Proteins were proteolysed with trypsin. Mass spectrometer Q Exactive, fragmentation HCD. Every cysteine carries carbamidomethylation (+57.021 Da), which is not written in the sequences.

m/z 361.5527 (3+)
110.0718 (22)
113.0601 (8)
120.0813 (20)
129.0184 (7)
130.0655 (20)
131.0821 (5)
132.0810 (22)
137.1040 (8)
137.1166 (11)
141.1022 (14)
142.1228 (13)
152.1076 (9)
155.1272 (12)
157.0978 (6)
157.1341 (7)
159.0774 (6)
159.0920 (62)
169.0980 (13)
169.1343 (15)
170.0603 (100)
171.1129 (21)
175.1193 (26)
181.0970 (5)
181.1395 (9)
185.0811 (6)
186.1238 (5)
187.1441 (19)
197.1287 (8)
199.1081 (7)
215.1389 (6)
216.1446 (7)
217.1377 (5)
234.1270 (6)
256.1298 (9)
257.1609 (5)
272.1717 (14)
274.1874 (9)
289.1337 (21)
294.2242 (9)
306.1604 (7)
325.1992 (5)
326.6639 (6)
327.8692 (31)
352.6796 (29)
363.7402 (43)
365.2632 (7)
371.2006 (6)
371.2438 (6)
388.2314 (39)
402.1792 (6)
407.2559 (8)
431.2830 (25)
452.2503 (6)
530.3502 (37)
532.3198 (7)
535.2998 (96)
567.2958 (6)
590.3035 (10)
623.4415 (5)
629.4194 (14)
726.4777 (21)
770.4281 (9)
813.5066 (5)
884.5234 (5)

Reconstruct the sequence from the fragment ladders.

The precursor is at m/z 361.5527, its charge is 3+, and its neutral mass is 1081.636 Da.

y series (read from the C-terminus; start 19.018, water plus a proton):
y1 181.1395: +162.1217 = R(+6.02)
y2 294.2242: +113.0847 = L/I
y3 431.2830: +137.0588 = H
y4 530.3502: +99.0672 = V
y5 629.4194: +99.0692 = V
y6 726.4777: +97.0583 = P
y7 813.5066: +87.0289 = S
Remaining mass between the last y ion and MH+: 269.14 = unidentified residues

What the steps support is [269.14]SPVVHLR(+6); they leave the rest open. I and L are not distinguished.

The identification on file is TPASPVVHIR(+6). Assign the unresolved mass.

269.14 = TPA (calculated 269.138)
Peptide mass: 1081.634 Da (calculated).

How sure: near certain
Peak annotations: 181.1395: y1, 294.2242: y2, 431.2830: y3, 216.1446: y3²⁺, 530.3502: y4, 629.4194: y5, 726.4777: y6, 363.7402: y6²⁺, 813.5066: y7, 407.2559: y7²⁺, 327.8692: y9³⁺, 199.1081: b2, 181.0970: b2-H2O, 171.1129: a2, 256.1298: int. PAS, 452.2503: int. PASPV, 110.0718: immonium H